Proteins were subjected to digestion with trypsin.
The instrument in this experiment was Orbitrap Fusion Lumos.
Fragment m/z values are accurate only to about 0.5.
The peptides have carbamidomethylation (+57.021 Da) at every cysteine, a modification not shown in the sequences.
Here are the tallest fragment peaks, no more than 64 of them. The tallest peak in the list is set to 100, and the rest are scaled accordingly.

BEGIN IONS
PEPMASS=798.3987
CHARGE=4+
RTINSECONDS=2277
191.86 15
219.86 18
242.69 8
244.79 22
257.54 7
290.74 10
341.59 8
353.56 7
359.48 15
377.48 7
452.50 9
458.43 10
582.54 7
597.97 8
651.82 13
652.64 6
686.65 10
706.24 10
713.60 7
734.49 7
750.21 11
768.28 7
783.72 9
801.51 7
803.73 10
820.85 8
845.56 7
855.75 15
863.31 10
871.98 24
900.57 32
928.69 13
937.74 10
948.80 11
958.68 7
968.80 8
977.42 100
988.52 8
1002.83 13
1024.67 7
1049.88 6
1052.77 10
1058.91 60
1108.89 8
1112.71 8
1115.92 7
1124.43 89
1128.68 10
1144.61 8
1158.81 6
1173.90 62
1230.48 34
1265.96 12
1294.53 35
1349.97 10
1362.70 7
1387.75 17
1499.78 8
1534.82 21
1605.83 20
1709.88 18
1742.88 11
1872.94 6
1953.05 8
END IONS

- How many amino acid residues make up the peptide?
  Peptide length = 29 residues.

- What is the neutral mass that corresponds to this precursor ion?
  By the relation M = (m/z − 1.00728) × 4, M is 3189.566 Da.

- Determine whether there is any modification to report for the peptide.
  No, none.

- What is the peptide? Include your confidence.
  SMASVQGALVMYPIHAFGSDAQKEEWLPK
Probability: 0.99

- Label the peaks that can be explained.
  b5-H2O 458.43
y17+++ 651.82
y18+++ 706.24
y6 801.51
y14++ 803.73
b9 845.56
y23+++ or y15-H2O++ 863.31
y15++ 871.98
y16++ 928.69
y17++ 977.42
y18++ 1058.91
y19++ 1124.43
y9 1128.68
y20++ 1173.90
y21++ 1230.48
y22++ 1265.96
y23++ 1294.53
y12 1387.75
y13 1534.82
y14 1605.83
y15 1742.88
y17 1953.05